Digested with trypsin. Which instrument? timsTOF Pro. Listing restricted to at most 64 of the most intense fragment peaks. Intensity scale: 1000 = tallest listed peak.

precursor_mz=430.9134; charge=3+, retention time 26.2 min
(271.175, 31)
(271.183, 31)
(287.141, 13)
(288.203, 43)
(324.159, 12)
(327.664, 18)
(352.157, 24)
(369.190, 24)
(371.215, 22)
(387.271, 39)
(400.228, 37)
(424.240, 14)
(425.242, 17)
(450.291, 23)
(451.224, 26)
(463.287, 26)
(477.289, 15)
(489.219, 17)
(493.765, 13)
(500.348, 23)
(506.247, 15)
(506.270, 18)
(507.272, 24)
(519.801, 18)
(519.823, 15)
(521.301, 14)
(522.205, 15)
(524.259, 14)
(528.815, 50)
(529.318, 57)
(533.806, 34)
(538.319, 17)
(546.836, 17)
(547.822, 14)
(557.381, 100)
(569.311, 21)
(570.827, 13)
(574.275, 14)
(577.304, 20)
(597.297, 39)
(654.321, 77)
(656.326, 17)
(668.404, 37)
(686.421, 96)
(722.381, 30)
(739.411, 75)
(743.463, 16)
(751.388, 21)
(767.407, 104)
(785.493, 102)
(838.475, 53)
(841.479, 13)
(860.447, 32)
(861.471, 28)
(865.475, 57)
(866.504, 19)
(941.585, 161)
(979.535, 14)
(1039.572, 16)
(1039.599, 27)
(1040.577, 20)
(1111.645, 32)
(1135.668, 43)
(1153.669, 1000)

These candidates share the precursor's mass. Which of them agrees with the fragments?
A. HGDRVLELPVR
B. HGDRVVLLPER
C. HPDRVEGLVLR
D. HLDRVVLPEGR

Option C, HPDRVEGLVLR.

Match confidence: 99%
Matched peaks: 271.18 y2-NH3 | 288.20 y2 | 369.19 PDR internal | 387.27 y3 | 425.24 p-NH3+++ | 489.22 b4-NH3 | 493.77 b9-NH3++ | 500.35 y4 | 506.25 b4 | 519.80 y9-H2O++ | 528.82 y9++ | 529.32 y9++ 13C | 557.38 y5 | 597.30 PDRVE internal | 654.32 PDRVEG internal | 668.40 y6-H2O | 686.42 y6 | 785.49 y7 | 941.59 y8 | 1039.60 y9-NH3 | 1135.67 y10-H2O | 1153.67 y10